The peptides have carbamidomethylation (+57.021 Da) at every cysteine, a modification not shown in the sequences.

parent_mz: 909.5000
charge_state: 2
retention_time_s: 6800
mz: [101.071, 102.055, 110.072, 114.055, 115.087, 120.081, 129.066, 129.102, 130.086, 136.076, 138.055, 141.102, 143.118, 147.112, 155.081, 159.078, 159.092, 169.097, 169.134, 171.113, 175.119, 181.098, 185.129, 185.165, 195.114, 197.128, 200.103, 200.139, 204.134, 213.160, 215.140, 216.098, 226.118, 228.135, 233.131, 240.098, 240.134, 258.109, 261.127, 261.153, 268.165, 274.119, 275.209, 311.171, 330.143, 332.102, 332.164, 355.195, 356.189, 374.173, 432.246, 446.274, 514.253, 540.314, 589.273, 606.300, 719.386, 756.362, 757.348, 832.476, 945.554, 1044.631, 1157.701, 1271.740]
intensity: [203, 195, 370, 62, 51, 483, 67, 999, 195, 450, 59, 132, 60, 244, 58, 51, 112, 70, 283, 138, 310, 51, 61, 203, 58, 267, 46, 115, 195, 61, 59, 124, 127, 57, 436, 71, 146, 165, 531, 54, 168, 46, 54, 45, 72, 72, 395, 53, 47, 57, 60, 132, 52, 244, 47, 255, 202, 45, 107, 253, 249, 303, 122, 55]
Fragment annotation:
mz,ion
129.10,y1-H2O
261.13,b2
233.13,a2
332.16,b3
1044.63,y9
197.13,b2-CH4SO
606.30,y5
832.48,y7
945.55,y8
147.11,y1
101.07,Q immonium
719.39,y6
130.09,y1-NH3
268.17,b3-CH4SO
446.27,y4
1157.70,y10
757.35,b7-NH3
332.10,internal CGN
330.14,internal SQN
1271.74,y11
275.21,y2
355.20,b4-CH4SO
589.27,y5-NH3
356.19,internal QNI
756.36,b7-H2O
Candidate peptides:
  M(ox)LASQNIVIILCGNKK (secure, 99%)
Modifications: oxidation on M1; Chemical formula: C78H140N22O23S2; Theoretical neutral mass: 1816.9903 Da; Protein match: Ras-related protein Rab-4A (RAB4A, P20338); Protein positions: 113-128; Species: Homo sapiens; Precursor neutral mass: 1816.985 Da

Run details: Organism(s): Homo sapiens. Experimental condition: material: primary fibroblasts; treatment: untreated control; extract: cytoplasmic fraction; method: LC-MS/MS data-dependent, Q Exactive, label-free. The proteins had been digested by trypsin. The fragments were produced by HCD.